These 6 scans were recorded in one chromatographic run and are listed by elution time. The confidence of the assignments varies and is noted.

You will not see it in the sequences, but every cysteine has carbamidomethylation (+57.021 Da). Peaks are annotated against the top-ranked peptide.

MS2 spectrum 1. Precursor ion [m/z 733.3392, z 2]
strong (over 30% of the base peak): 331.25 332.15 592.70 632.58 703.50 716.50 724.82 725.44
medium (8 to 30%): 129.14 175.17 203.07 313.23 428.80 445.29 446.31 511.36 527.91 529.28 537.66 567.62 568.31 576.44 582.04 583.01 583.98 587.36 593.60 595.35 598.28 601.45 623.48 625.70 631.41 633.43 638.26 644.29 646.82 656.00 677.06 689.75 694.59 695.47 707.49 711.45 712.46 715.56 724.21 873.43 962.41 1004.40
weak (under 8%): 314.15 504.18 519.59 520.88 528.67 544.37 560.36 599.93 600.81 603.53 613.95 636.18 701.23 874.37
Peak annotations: y1 +R (175.17), y2 +R (331.25), y3 +D (446.31), y8++ (511.36), y10++ +EL (632.58), b2 +SD (203.07), b4 +EL (445.29), y2-H2O (313.23), y7-NH3 (873.43), prec-H2O++ (724.82)
ID: SDELMTQSQDRR
Assignment confidence: 99%
Other candidates: none close

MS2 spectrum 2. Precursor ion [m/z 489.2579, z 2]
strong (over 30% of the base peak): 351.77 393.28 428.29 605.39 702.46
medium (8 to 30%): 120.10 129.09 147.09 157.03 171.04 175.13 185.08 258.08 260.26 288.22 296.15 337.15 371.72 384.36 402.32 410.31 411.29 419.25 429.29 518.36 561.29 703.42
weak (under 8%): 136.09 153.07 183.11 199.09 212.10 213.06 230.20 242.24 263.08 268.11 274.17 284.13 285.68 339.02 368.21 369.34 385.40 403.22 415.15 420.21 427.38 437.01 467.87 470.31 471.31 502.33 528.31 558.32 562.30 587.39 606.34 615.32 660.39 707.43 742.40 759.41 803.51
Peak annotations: y2 +IR (288.22), y3 +M (419.25), y4 +V (518.36), y5 +S (605.39), y6 +P (702.46), y6++ (351.77), y5-H2O (587.39), y7-H2O++ (393.28), b2-H2O (157.03), b3-H2O (258.08), a2 (147.09), b2 or y1 (175.13), y7++ or y3-NH3 (402.32), y3 M+1 (420.21), y5 M+1 (606.34), y6 M+1 (703.42)
ID: SSTPSVMIR
Assignment confidence: 99%
Other candidates: none close

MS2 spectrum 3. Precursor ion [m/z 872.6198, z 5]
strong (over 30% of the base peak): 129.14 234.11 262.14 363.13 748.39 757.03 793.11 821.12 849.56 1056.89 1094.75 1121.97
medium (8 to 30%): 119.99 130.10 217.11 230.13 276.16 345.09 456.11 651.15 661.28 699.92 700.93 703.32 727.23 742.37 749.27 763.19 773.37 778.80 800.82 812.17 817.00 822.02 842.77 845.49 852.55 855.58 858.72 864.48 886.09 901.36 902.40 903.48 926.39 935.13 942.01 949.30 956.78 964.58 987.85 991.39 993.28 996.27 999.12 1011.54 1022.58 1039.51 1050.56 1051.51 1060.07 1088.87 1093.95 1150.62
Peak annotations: y2 +SK (234.11), y7 (773.37), y8 +E (902.40), y13++ (699.92), y14++ +N (757.03), y15++ +K (821.12), y17++ +EV (935.13), y20++ +PYI (1121.97), y26+++ (956.78), y29+++ +GDQ (1056.89), b2 +NF (262.14), b3 +T (363.13), b5 +QC (651.15), y1-H2O (129.14), y2-NH3 (217.11), b3-H2O (345.09), b8-NH3 (949.30), y20+++ or b6-H2O (748.39), b19-H2O++ or y29-H2O+++ (1050.56), imm. F (119.99)
ID: NFTQCDSLLLGDQCGAHTVPYIEVKNPSAQIEHEATTSK
Assignment confidence: 90%
Other candidates: none close

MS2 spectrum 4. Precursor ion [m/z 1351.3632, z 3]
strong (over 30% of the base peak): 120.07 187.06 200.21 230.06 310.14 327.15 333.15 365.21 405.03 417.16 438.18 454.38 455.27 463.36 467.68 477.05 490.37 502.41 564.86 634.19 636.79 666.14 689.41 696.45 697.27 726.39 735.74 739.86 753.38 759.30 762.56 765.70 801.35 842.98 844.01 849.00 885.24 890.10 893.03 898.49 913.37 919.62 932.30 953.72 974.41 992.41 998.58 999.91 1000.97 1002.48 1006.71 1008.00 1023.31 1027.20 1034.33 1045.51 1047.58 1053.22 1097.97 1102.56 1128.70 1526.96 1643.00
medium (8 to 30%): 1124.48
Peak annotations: nothing assigned
ID: none found

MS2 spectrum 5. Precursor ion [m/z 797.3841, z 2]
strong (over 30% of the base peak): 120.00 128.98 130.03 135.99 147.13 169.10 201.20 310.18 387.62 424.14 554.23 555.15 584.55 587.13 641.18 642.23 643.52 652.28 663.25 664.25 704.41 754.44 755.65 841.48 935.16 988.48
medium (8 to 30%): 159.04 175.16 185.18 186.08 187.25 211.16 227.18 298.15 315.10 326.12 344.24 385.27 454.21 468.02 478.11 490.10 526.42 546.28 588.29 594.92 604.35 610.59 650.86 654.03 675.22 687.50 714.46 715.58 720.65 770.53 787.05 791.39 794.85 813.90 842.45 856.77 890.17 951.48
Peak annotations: y1 +K (147.13), y2 +Y (310.18), y4 +PF (554.23), y5 +S (641.18), y6 +I (754.44), y7 +S (841.48), y8 +F (988.48), b2 +GQ (186.08), b4 +GT (344.24), b4-H2O (326.12), imm. F (120.00), imm. Y (135.99), y4 M+1 (555.15), y5 M+1 (642.23), y7 M+1 (842.45)
ID: GQGTDFFSISPFYK
Assignment confidence: 99%
Other candidates: none close

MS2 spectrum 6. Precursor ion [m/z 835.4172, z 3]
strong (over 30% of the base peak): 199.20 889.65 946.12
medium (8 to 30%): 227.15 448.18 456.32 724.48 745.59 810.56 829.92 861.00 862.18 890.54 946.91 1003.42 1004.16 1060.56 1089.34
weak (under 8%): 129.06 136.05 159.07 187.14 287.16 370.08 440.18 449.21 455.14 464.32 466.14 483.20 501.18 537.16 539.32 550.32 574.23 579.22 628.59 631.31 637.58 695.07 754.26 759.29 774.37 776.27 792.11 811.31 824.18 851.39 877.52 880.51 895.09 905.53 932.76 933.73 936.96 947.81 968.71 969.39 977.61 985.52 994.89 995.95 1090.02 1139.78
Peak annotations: y3 +WSR (448.18), y6 +GRD (776.27), y7 +T (877.52), y11++ (724.48), y13++ +GD (810.56), y14++ +T (861.00), y15++ +G (889.65), y16++ +L (946.12), y17++ +D (1003.42), y18++ +N (1060.56), y19++ +G (1089.34), y20++ +T (1139.78), b2 +LL (227.15), a2 (199.20), imm. W (159.07), y3 M+1 (449.21)
ID: LLTGNDLGTGDVVWWTGRDWSR
Assignment confidence: 99%
Other candidates: none close

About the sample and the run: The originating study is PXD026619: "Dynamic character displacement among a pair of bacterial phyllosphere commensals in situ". Species in the dataset: Rhizobium sp. Leaf68 and Sphingomonas sp. Leaf257. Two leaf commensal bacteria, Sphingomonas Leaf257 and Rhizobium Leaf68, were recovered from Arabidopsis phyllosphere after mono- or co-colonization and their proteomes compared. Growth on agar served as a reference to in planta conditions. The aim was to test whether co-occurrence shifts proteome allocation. Cell pellets lysed in urea with sonication, reduced, alkylated, trypsin digested, C18 desalted; analysed by nanoUPLC on Orbitrap Fusion Tribrid, 3% ACN/0.1% FA resolubilization. The proteins underwent trypsin digestion. Acquired on Orbitrap Fusion with HCD. Low-resolution MS/MS; allow 0.5 m/z on fragment masses.